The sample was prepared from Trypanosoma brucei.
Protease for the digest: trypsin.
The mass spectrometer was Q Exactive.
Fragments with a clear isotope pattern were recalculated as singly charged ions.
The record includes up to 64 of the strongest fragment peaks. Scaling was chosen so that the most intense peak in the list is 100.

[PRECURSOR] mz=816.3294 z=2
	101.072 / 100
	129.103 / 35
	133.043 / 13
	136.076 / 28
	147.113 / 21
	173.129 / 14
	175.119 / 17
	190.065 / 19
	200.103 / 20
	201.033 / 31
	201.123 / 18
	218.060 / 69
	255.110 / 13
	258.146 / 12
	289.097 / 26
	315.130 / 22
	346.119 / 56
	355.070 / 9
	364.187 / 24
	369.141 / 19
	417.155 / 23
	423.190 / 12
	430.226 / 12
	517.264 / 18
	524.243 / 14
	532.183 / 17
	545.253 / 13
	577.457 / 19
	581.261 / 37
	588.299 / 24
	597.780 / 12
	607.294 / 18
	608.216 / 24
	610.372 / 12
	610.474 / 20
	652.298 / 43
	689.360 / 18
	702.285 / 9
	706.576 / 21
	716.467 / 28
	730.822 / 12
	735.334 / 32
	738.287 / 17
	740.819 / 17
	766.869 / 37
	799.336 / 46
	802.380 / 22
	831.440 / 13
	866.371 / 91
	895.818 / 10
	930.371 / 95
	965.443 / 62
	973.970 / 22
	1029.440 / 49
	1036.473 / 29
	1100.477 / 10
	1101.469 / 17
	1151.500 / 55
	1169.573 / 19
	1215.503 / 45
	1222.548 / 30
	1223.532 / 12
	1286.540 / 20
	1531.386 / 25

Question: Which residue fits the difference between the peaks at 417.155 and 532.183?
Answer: Observed difference: 115.028. Matching residue: aspartate (D). Residue mass: 115.027.

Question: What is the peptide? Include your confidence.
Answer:
1. GC(+57.02)QADAVMM(+15.99)AGTM(+15.99)EK (98%)

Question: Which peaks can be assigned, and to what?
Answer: immonium Q = 101.07; y1-H2O = 129.10; immonium C(cam) = 133.04; y1 = 147.11; a2 = 190.07; b2 = 218.06; y2-H2O = 258.15; int QAD = 315.13; b3 = 346.12; b4 = 417.16; y3 = 423.19; y5-CH4SO = 517.26; y4 = 524.24; b5 = 532.18; y5 = 581.26; y6-CH4SO = 588.30; y6 = 652.30; b7 = 702.29; y7-CH4SO = 735.33; y7 = 799.34; y8-CH4SO = 866.37; y8 = 930.37; y9-CH4SO = 965.44; y9 = 1029.44; y10 = 1100.48; y11 = 1215.50; y12-CH4SO = 1222.55; y12 = 1286.54

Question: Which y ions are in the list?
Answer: y1, y3, y4, y5, y6, y7, y8, y9, y10, y11 and y12.